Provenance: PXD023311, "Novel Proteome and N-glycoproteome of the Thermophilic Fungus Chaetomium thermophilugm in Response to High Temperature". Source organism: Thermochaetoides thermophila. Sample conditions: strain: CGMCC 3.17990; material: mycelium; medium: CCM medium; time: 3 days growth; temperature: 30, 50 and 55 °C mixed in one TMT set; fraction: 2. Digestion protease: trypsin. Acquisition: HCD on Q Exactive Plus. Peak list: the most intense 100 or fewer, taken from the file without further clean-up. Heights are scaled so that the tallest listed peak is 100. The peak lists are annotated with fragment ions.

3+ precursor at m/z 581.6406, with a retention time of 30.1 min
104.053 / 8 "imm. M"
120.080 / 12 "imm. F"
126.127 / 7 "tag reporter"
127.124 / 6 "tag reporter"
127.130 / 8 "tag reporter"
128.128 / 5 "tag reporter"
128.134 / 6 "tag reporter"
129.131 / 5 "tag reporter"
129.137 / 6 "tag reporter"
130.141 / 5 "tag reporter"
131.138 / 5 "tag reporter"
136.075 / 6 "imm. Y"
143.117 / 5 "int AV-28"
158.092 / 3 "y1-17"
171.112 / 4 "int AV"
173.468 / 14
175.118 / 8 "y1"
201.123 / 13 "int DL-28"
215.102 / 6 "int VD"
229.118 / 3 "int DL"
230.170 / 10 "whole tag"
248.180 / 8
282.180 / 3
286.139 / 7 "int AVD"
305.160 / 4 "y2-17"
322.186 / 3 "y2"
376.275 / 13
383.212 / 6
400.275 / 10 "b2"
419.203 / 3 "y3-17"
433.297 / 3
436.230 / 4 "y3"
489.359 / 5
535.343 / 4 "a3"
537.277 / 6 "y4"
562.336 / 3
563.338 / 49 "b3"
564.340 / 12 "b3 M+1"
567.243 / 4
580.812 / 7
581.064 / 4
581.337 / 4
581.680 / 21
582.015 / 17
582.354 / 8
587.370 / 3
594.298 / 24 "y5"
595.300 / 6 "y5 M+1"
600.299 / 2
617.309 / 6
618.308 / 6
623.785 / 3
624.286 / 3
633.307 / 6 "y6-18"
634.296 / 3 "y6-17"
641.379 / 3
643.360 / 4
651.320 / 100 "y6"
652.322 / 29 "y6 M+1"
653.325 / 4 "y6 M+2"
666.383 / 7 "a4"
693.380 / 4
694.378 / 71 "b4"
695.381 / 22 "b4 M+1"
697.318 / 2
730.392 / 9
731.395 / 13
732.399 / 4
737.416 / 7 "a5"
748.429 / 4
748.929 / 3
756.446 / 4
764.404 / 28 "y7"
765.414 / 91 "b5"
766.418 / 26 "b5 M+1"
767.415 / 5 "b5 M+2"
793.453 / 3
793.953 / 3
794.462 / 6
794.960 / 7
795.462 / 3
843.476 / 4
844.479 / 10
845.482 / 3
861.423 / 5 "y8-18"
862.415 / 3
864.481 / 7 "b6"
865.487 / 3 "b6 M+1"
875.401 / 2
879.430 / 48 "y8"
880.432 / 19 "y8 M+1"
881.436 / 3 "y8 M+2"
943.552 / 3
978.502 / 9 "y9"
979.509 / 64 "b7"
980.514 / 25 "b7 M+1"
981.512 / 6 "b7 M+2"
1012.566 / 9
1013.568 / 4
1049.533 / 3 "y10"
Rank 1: [+229.1629]-GLYMAVDLGGTNFR
Probability correct: 99%
Lower-ranked matches: none
Mods: a TMT 6/10/11-plex tag on the N-terminus; Theoretical neutral mass: 1741.9024 Da; Protein match: Phosphotransferase (CTHT_0014980, G0S1V6)